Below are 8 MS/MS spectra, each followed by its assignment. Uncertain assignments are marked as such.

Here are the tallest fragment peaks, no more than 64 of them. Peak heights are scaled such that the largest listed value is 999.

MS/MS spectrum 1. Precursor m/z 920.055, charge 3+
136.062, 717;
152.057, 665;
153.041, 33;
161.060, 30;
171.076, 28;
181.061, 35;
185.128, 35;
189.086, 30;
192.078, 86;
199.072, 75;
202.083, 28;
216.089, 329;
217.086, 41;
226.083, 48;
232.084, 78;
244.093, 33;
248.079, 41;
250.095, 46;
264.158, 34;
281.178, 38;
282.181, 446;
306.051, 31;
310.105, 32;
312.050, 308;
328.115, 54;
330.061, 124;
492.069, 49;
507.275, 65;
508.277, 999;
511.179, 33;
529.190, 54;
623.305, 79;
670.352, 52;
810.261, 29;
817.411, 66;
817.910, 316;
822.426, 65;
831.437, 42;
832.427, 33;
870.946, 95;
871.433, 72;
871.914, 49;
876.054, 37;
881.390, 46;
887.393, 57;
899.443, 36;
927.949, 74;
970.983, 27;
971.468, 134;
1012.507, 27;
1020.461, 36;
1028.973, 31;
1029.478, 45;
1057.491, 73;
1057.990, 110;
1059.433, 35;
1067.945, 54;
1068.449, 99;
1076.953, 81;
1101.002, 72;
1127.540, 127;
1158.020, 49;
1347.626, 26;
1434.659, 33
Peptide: ESENSGDSGYPS[+79.9663]EK[+8.0142]R[+10.0083]GELDDPEPR[+10.0083]
Probability correct: 99%
Mods: phosphorylation on S12, a heavy SILAC label on K14, a heavy SILAC label on R15 and a heavy SILAC label on R24 | Calculated monoisotopic mass: 2757.1397 Da | Source protein: Eukaryotic elongation factor 2 kinase (EEF2K, O00418) | Position in protein: 434-457 | Order not shown by the fragments: E1-S2, E3-D7, S8-E13, K14-D19, P21-E22
What each peak is: 185.128: y1 | 189.086: a2 | 199.072: b2-H2O | 202.083: int. NS | 217.086: b2 | 226.083: int. EN-H2O | 244.093: int. EN | 282.181: y2 | 328.115: b3-H2O | 508.277: y4 | 529.190: b5-H2O | 623.305: y5 | 670.352: y11 2+ | 817.910: y14-H3PO4 2+ | 887.393: precursor-H3PO4 3+ | 899.443: y15-H3PO4 2+ | 927.949: y16-H3PO4 2+ | 971.468: y17-H3PO4 2+ | 1020.461: y17 2+ | 1057.491: y19-H3PO4 2+ | 1057.990: y19-H3PO4 2+ M+1 | 1059.433: b19-H2O 2+ | 1076.953: b20-H3PO4 2+ | 1101.002: y20-H3PO4 2+

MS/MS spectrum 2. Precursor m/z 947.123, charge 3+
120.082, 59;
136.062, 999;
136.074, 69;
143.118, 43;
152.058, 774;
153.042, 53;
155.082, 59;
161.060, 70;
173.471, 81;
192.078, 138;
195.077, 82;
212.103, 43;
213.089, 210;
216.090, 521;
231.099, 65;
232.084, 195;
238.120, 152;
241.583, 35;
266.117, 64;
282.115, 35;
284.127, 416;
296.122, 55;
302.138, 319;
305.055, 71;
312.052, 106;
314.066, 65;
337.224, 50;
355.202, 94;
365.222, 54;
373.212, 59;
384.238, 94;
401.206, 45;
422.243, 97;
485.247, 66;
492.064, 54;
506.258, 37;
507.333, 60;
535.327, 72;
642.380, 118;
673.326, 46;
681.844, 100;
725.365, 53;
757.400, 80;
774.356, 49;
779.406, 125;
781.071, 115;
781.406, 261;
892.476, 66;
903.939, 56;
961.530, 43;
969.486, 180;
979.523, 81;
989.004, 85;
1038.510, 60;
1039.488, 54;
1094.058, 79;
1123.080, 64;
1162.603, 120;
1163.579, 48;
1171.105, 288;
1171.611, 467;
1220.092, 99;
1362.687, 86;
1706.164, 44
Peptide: ETAVPGPLGIEDISPNLS[+79.9663]PDDK[+8.0142]SFSR[+10.0083]
Probability correct: 95%
Mods: phosphorylation on S18, a heavy SILAC label on K22 and a heavy SILAC label on R26 | Calculated monoisotopic mass: 2838.3444 Da | Source protein: TP53-binding protein 1 (TP53BP1, Q12888) | Position in protein: 1413-1438 | Order not shown by the fragments: E1-T2, P5-I13, S14-S18, P19-D20, S23-R26
What each peak is: 120.082: F immonium | 213.089: b2-H2O | 231.099: b2 | 284.127: b3-H2O | 302.138: b3 | 365.222: int. PGPL | 373.212: a4 | 401.206: b4 | 422.243: int. PGPLG | 485.247: y8 2+ | 506.258: y4 | 535.327: int. PGPLGI | 642.380: y5 | 681.844: y12-H3PO4 2+ | 725.365: y13-H3PO4 2+ | 757.400: y6 | 774.356: y13 2+ | 903.939: y16-H3PO4 2+ | 969.486: y8 | 989.004: y18-H3PO4 2+ | 1038.510: y9-H3PO4 | 1094.058: y20-H3PO4 2+ | 1171.105: y22-H3PO4 2+ | 1171.611: y22-H3PO4 2+ M+1 | 1220.092: y22 2+ | 1362.687: y12-H3PO4

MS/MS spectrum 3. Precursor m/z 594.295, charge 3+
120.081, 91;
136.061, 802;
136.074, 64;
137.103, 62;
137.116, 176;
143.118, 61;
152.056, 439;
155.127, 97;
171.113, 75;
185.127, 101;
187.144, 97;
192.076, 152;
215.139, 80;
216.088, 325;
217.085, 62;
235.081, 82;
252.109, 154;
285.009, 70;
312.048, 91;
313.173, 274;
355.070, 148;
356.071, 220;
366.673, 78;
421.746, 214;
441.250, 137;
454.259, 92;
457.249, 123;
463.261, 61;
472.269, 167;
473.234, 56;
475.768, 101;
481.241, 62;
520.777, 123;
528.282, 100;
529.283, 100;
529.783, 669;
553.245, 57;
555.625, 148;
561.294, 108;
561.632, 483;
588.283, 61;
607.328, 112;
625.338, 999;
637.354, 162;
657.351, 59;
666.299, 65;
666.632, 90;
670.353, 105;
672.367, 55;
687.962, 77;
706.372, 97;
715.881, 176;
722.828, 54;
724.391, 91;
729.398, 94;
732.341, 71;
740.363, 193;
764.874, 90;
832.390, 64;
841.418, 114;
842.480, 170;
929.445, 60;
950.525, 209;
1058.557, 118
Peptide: LER[+10.0083]LDS[+79.9663]K[+8.0142]TDPASNTK[+8.0142]
Probability correct: 98%
Mods: a heavy SILAC label on R3, phosphorylation on S6, a heavy SILAC label on K7 and a heavy SILAC label on K15 | Calculated monoisotopic mass: 1779.8614 Da | Source protein: Nuclear receptor coactivator 2 (NCOA2, Q15596) | Position in protein: 766-780 | Order not shown by the fragments: L1-D5, S6-K7, S12-T14
What each peak is: 137.116: y1-H2O | 155.127: y1 | 215.139: a2 | 217.085: int. TD | 313.173: y6 2+ | 421.746: b7-H3PO4 2+ | 457.249: y4 | 472.269: b8-H3PO4 2+ | 528.282: y5 | 529.783: b9-H3PO4 2+ | 561.632: precursor-H3PO4 3+ | 607.328: y6-H2O | 625.338: y6 | 637.354: b5 | 706.372: b6-H3PO4 | 740.363: y7 | 841.418: y8 | 842.480: b7-H3PO4 | 1058.557: b9-H3PO4

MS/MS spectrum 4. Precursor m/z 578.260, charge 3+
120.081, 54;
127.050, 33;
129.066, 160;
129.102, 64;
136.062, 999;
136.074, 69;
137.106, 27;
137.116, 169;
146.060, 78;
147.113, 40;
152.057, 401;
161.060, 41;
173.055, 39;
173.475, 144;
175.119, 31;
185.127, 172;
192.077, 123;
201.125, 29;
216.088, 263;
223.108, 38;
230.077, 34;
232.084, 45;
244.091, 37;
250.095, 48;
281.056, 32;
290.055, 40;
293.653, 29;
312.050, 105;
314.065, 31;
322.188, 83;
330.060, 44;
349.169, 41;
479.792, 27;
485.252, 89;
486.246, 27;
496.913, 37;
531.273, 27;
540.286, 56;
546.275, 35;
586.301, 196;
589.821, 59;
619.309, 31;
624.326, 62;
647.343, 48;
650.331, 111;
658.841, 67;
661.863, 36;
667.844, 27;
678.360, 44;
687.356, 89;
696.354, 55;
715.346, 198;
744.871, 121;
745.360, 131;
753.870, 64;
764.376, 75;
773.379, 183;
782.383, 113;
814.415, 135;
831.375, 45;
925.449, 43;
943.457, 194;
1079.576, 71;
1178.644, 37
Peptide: AGDGSS[+79.9663]VK[+8.0142]EVETYHR[+10.0083]
Probability correct: 85%
Runners-up: AGDGS[+79.9663]SVK[+8.0142]EVETYHR[+10.0083] (15%)
The doubt is over which residue is modified.
Mods: phosphorylation on S6, a heavy SILAC label on K8 and a heavy SILAC label on R15 | Calculated monoisotopic mass: 1731.7584 Da | Source protein: ATPase family AAA domain-containing protein 2 (ATAD2, Q6PL18) | Position in protein: 56-70 | Order not shown by the fragments: G4-S6
What each peak is (top candidate): 129.066: b2 | 136.074: Y immonium | 185.127: y1 | 230.077: int. GDG | 244.091: b3 | 293.653: y4 2+ | 322.188: y2 | 349.169: y5-H2O 2+ | 485.252: y3 | 531.273: y8-H2O 2+ | 540.286: y8 2+ | 586.301: y4 | 589.821: y9 2+ | 624.326: y10-H3PO4 2+ | 667.844: y11-H3PO4 2+ | 696.354: y12-H3PO4 2+ | 715.346: y5 | 745.360: y12 2+ | 753.870: y13-H3PO4 2+ | 782.383: y14-H3PO4 2+ | 814.415: y6 | 831.375: y14 2+ | 925.449: y7-H2O | 943.457: y7 | 1079.576: y8 | 1178.644: y9

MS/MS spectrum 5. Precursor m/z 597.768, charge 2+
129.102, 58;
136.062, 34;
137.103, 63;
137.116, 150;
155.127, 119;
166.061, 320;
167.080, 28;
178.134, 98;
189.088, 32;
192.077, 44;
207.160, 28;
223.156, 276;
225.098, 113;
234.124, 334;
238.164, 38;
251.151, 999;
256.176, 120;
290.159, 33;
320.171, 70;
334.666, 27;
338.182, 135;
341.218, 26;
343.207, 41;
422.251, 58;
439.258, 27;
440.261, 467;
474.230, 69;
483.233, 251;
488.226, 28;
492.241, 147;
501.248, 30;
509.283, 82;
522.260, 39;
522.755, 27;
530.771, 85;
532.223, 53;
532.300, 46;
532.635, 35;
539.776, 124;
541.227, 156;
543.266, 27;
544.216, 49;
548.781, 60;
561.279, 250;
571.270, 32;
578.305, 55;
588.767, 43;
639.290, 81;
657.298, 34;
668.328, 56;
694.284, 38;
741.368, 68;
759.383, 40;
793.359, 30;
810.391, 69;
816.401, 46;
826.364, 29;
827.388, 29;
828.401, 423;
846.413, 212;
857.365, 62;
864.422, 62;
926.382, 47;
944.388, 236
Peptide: LHSYSS[+79.9663]PSTK[+8.0142]
Probability correct: 95%
Runners-up: LHSYS[+79.9663]SPSTK[+8.0142] (5%)
The doubt is over which residue is modified.
Mods: phosphorylation on S6 and a heavy SILAC label on K10 | Calculated monoisotopic mass: 1193.5209 Da | Source protein: RNA-binding protein 15 (RBM15, Q96T37) | Position in protein: 123-132 | Order not shown by the fragments: S5-S6
What each peak is (top candidate): 137.116: y1-H2O | 155.127: y1 | 189.088: int. ST | 223.156: a2 | 225.098: int. HS | 238.164: y2-H2O | 251.151: b2 | 256.176: y2 | 320.171: b3-H2O | 338.182: b3 | 343.207: y3 | 422.251: y4-H2O | 440.261: y4 | 483.233: b4-H2O | 492.241: y9-H3PO4 2+ | 501.248: b4 | 509.283: y5-H3PO4 | 532.223: y9-H2O 2+ | 541.227: y9 2+ | 548.781: precursor-H3PO4 2+ | 588.767: precursor-H2O 2+ | 657.298: b6-H3PO4 | 694.284: y6 | 759.383: y7-H3PO4 | 846.413: y8-H3PO4 | 857.365: y7 | 926.382: y8-H2O | 944.388: y8

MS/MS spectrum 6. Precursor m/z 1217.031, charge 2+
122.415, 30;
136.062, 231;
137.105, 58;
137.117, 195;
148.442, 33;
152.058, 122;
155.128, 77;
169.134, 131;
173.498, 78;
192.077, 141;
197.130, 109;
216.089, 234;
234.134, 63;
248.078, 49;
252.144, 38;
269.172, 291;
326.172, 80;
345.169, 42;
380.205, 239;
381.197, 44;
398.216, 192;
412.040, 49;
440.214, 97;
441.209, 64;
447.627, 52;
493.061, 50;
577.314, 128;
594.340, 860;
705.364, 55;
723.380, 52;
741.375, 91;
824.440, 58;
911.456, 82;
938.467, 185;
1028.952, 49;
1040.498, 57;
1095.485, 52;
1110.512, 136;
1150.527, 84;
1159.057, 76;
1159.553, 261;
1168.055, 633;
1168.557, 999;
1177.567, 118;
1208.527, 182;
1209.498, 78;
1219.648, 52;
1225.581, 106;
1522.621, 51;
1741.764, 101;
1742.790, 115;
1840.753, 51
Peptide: STVTGER[+10.0083]QS[+79.9663]GDGQESTEPVENK[+8.0142]
Probability correct: 70%
Runners-up: S[+79.9663]TVTGER[+10.0083]QSGDGQESTEPVENK[+8.0142] (10%); ST[+79.9663]VTGER[+10.0083]QSGDGQESTEPVENK[+8.0142] (10%); STVT[+79.9663]GER[+10.0083]QSGDGQESTEPVENK[+8.0142] (5%)
The doubt is over which residue is modified.
Source protein: Protein CASC3 (CASC3, O15234) | Position in protein: 140-161
What each peak is (top candidate): 137.117: y1-H2O | 155.128: y1 | 169.134: int. PV-CO | 197.130: int. PV | 252.144: y2-NH3 | 269.172: y2 | 326.172: int. EPV | 380.205: y3-H2O | 381.197: y3-NH3 | 398.216: y3 | 440.214: int. PVEN | 577.314: y5-NH3 | 594.340: y5 | 705.364: y6-H2O | 723.380: y6 | 741.375: b7 | 824.440: y7 | 911.456: y8 | 938.467: b9-H3PO4 | 1040.498: y9 | 1110.512: b11-H3PO4 | 1150.527: y10-H2O | 1168.055: precursor-H3PO4 2+ | 1168.557: y10 | 1208.527: b11 | 1225.581: y11 | 1522.621: b14 | 1741.764: b17-H3PO4 | 1742.790: b17-H3PO4 M+1 | 1840.753: y16-H2O

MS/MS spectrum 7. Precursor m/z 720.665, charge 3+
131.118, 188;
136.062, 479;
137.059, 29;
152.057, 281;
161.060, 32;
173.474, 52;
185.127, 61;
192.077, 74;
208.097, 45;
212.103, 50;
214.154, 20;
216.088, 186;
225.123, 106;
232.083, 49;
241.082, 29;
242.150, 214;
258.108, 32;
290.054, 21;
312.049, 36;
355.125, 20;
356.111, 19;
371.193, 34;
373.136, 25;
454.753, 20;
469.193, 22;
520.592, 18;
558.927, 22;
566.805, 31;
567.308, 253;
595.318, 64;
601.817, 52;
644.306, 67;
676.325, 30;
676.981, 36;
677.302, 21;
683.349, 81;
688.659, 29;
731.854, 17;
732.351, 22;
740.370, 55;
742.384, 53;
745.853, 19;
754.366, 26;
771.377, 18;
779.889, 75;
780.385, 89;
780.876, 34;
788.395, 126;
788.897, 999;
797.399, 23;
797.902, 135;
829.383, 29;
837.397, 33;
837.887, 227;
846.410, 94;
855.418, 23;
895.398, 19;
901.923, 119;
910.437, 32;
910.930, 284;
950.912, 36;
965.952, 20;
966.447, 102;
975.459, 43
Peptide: LQEDPNYS[+79.9663]PQR[+10.0083]FPNAQR[+10.0083]
Probability correct: 99%
Mods: phosphorylation on S8, a heavy SILAC label on R11 and a heavy SILAC label on R17 | Calculated monoisotopic mass: 2158.9700 Da | Source protein: Large proline-rich protein BAG6 (BAG6, P46379) | Position in protein: 1110-1126 | Order not shown by the fragments: L1-Q2, P5-S8, P9-Q10, P13-Q16
What each peak is: 185.127: y1 | 212.103: int. PN | 214.154: a2 | 225.123: b2-NH3 | 242.150: b2 | 258.108: int. QE | 355.125: int. QED-H2O | 371.193: b3 | 373.136: int. QED | 454.753: y7 2+ | 469.193: b4-NH3 | 567.308: y9 2+ | 595.318: y5 | 601.817: y10-H3PO4 2+ | 683.349: y11-H3PO4 2+ | 740.370: y12-H3PO4 2+ | 742.384: y6 | 788.897: y13-H3PO4 2+ | 837.887: y13 2+ | 846.410: y14-H3PO4 2+ | 895.398: y14 2+ | 910.930: y15-H3PO4 2+ | 950.912: y15-H2O 2+

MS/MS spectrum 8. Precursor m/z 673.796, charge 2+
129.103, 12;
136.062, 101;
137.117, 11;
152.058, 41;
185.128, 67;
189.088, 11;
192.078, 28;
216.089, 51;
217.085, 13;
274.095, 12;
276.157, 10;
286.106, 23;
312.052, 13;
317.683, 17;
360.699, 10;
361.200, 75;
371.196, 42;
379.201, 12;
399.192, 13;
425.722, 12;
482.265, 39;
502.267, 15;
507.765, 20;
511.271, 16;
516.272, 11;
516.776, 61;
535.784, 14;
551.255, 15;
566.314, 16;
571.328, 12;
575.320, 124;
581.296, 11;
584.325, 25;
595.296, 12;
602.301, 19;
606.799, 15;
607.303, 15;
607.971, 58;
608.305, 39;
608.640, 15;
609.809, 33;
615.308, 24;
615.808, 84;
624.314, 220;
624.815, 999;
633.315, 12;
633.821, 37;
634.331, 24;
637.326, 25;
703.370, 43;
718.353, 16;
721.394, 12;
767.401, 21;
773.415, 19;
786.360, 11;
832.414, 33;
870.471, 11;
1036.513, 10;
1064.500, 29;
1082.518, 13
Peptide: SES[+79.9663]LESPR[+10.0083]GER[+10.0083]
Probability correct: 98%
Mods: phosphorylation on S3, a heavy SILAC label on R8 and a heavy SILAC label on R11 | Calculated monoisotopic mass: 1345.5778 Da | Source protein: Rho guanine nucleotide exchange factor 2 (ARHGEF2, Q92974) | Position in protein: 643-653 | Order not shown by the fragments: S1-E2, P7-R8, G9-E10
What each peak is: 185.128: y1 | 189.088: a2 | 217.085: b2 | 286.106: b3-H3PO4 | 317.683: y5 2+ | 361.200: y6 2+ | 371.196: y3 | 399.192: b4-H3PO4 | 425.722: y7 2+ | 482.265: y8 2+ | 516.776: y9-H3PO4 2+ | 581.296: y10-H3PO4 2+ | 624.815: precursor-H3PO4 2+ | 703.370: y6-H2O | 721.394: y6 | 832.414: y7-H2O | 1064.500: b10-H3PO4

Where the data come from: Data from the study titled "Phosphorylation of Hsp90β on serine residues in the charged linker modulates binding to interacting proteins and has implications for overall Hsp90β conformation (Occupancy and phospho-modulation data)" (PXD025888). Sample source (organism): Homo sapiens. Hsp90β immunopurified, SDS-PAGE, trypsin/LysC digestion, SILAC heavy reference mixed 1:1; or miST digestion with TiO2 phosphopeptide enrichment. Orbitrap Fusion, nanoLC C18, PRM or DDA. Measurements were performed with Orbitrap Fusion as the instrument.